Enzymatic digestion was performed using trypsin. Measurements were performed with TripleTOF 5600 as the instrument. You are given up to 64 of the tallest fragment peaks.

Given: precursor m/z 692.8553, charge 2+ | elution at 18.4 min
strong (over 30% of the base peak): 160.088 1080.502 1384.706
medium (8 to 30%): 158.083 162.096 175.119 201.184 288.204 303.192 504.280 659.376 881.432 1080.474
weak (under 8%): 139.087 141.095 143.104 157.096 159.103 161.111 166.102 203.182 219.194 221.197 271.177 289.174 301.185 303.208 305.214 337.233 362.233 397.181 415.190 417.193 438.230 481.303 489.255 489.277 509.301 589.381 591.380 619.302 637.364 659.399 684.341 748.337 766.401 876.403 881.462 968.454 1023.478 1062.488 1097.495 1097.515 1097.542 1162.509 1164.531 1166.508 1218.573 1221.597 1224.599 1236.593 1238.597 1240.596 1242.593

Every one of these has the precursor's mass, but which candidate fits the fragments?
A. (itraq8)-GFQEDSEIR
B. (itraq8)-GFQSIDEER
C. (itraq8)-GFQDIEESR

(itraq8)-GFQEDSEIR, listed as A. Matched b and y ions by option: 14 for A, 7 for B and 7 for C.

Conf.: firm
Peak assignments: [(175.119, "y1"), (271.177, "y2-NH3"), (288.204, "y2"), (305.214, "intact tag"), (362.233, "b1"), (481.303, "a2"), (504.280, "y4"), (509.301, "b2"), (619.302, "y5"), (637.364, "b3"), (684.341, "p-NH3 2+"), (748.337, "y6"), (766.401, "b4"), (876.403, "y7"), (881.432, "b5"), (968.454, "b6"), (1023.478, "y8"), (1080.474, "b7-NH3"), (1097.515, "b7"), (1384.706, "p")]